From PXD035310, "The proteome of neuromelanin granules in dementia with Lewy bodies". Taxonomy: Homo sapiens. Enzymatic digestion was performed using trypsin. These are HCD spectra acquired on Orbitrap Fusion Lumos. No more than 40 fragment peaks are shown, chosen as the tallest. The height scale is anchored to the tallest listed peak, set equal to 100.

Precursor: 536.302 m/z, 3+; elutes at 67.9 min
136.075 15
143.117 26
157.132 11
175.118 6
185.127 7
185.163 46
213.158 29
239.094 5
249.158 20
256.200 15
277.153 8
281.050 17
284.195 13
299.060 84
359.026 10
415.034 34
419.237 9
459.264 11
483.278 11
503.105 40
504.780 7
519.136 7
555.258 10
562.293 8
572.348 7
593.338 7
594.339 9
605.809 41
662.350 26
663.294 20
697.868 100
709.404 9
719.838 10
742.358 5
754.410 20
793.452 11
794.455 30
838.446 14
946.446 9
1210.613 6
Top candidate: VLAISDGIEHIGNLR (secure, 99%)
PTMs: none | Chemical formula: C70H119N21O22 | Backbone bonds with an ion: 11 of 14 | Protein match: Sodium- and chloride-dependent GABA transporter 3 (SLC6A11, P48066) | Position in protein: 211-225 | Protein's organism: Homo sapiens | Precursor neutral mass: 1605.884 Da | Order not fixed by the main ion series: G7-I8, G12-L14
Assignments: 157.132 internal LA-CO, 175.118 y1, 185.127 internal LA, 185.163 a2, 213.158 b2, 256.200 a3, 284.195 b3, 459.264 y4, 504.780 y9 2+, 562.293 y10 2+, 572.348 y5, 605.809 y11 2+, 662.350 y12 2+, 697.868 y13 2+, 709.404 y6, 754.410 y14 2+, 838.446 y7, 1210.613 y11